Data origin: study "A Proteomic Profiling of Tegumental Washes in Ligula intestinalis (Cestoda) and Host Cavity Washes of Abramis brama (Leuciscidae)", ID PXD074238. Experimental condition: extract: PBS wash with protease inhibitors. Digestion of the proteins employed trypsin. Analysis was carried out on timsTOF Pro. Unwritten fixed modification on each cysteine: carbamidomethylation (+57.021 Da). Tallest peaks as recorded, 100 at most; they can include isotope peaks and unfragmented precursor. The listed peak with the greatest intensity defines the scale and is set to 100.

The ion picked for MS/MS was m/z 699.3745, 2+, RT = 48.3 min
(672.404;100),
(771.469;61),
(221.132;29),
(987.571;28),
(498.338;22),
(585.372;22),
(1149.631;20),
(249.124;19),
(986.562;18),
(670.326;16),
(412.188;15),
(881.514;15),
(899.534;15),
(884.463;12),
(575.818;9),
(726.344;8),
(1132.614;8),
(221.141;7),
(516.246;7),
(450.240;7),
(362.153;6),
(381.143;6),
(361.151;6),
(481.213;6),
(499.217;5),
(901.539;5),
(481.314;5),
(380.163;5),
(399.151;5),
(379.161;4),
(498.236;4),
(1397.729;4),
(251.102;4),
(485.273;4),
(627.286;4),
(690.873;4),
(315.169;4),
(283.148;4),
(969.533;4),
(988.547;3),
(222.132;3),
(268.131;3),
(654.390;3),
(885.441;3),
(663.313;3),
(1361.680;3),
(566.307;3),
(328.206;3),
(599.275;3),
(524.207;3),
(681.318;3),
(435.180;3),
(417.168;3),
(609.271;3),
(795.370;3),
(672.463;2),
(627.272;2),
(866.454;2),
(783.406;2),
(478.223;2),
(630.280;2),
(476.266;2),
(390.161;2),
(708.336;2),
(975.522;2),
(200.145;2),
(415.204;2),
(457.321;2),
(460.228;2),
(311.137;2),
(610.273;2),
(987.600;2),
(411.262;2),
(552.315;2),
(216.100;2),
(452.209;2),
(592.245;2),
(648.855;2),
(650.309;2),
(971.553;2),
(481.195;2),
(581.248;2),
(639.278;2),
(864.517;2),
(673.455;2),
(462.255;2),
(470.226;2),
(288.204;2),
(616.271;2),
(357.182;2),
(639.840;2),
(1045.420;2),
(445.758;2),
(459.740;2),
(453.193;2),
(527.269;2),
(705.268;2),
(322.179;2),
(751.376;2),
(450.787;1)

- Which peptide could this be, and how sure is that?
  1. TFYSQVSSPLLR [0.99]

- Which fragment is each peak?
  288.204 → y2 +LR
498.338 → y4 +PL
585.372 → y5 +S
672.404 → y6 +S
771.469 → y7 +V
899.534 → y8 +Q
986.562 → y9 +S
1149.631 → y10 +Y
648.855 → y11 2+ +F
249.124 → b2 +TF
412.188 → b3 +Y
499.217 → b4 +S
627.272 → b5 +Q
726.344 → b6 +V
481.314 → y4-NH3
654.390 → y6-H2O
881.514 → y8-H2O
969.533 → y9-NH3
485.273 → y9-NH3 2+
1132.614 → y10-NH3
566.307 → y10-H2O 2+
639.840 → y11-H2O 2+
481.213 → b4-H2O
609.271 → b5-H2O
708.336 → b6-H2O
795.370 → b7-H2O
221.132 → a2
690.873 → prec-NH3 2+
251.102 → int. YS
311.137 → int. FY
315.169 → int. SQV
361.151 → int. YSQ-H2O
379.161 → int. YSQ
411.262 → int. SPLL
610.273 → b5-H2O M+1

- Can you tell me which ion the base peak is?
  m/z 672.404 represents y6, namely the last 6 residues (SSPLLR), charge 1+.